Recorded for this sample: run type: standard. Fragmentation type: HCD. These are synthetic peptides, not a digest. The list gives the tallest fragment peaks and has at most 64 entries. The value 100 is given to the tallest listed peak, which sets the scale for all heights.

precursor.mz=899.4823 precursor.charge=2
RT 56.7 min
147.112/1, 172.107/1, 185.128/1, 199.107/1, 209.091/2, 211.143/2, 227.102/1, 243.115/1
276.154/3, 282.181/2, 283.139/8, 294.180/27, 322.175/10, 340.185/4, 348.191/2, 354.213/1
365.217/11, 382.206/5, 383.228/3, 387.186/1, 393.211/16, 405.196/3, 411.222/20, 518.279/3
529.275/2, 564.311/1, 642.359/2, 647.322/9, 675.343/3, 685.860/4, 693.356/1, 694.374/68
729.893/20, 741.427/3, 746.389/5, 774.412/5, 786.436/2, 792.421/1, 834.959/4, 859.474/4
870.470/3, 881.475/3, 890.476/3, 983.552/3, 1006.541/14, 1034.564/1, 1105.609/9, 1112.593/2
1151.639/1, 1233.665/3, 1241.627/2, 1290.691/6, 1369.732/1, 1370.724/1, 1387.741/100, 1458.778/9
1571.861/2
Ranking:
- EPLAPGQVFLVEIEEK (confidence 99%)
Modified residues: none; Elemental formula: C83H132N18O26; Calculated mass: 1796.9560 Da; Precursor error: -3.3 ppm; Explained intensity: 86%; Bond coverage: 15 of 15; Stretches of unproven order: none
What each peak is: 147.11 -> y1 | 185.13 -> LA internal | 199.11 -> a2 | 209.09 -> b2-H2O | 211.14 -> PL internal | 227.10 -> b2 | 276.15 -> y2 | 282.18 -> PLA internal | 283.14 -> PGQ internal | 322.18 -> b3-H2O | 340.19 -> b3 | 382.21 -> PGQV internal | 383.23 -> a4 | 387.19 -> y3-H2O | 393.21 -> b4-H2O | 405.20 -> y3 | 411.22 -> b4 | 518.28 -> y4 | 529.28 -> PGQVF internal | 564.31 -> PLAPGQ internal | 642.36 -> PGQVFL internal | 647.32 -> y5 | 675.34 -> b7-H2O | 685.86 -> y12-NH3(2+) | 693.36 -> b7 | 694.37 -> y12(2+) | 729.89 -> y13(2+) | 746.39 -> y6 | 774.41 -> b8-H2O | 786.44 -> y14(2+) | 792.42 -> b8 | 834.96 -> y15(2+) | 859.47 -> y7 | 890.48 -> parent-H2O(2+) | 1006.54 -> y8 | 1034.56 -> b10-H2O | 1105.61 -> y9 | 1151.64 -> b11 | 1233.67 -> y10 | 1290.69 -> y11 | 1369.73 -> y12-H2O | 1370.72 -> y12-NH3 | 1387.74 -> y12 | 1458.78 -> y13 | 1571.86 -> y14